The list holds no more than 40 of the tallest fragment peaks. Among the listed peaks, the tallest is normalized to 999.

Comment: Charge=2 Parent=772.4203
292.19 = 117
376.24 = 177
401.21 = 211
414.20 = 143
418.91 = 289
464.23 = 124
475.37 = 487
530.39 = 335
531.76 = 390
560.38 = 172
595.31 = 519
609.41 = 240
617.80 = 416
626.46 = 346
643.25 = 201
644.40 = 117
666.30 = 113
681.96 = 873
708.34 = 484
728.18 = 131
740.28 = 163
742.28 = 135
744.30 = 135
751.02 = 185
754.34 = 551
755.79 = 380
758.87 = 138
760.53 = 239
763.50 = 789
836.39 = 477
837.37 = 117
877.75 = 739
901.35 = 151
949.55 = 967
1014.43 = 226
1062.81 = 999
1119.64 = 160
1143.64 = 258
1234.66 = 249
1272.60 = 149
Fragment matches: 595.31 -> y5, 836.39 -> y7 +QI, 609.41 -> b3 +(tmt)-HIE, 418.91 -> b5(2+) +VQ, 949.55 -> b6 +I, 475.37 -> b6(2+), 1062.81 -> b7 +L, 531.76 -> b7(2+), 1119.64 -> b8 +G, 560.38 -> b8(2+), 1234.66 -> b9 +D, 617.80 -> b9(2+), 681.96 -> b10(2+) +Q, 292.19 -> y2-H2O, 464.23 -> y4-H2O, 708.34 -> y6 or b4, 763.50 -> prec-H2O(2+), 837.37 -> y7+i
Candidate peptides:
1. (tmt)-HIEVQILGDQY 0.99
Monoisotopic mass: 1542.8245 Da | Error: +1.0 ppm | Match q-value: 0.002 | Protein: Pyruvate carboxylase, mitochondrial (PC, P11498) | Organism: Homo sapiens

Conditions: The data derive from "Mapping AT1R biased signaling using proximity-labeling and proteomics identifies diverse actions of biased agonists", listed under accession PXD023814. The sample under study is from Homo sapiens. Recorded for this sample: material: cells (streptavidin-enriched proximity-labeled proteins); genotype: doxycycline-inducible AT1R-APEX overexpression; extract: biotin-streptavidin enrichment; method: TMT multiplexed labeling, Orbitrap. The peptides result from digestion with trypsin. Ions fragmented via CID. Fragments were measured at unit resolution, so match them within 0.5 m/z.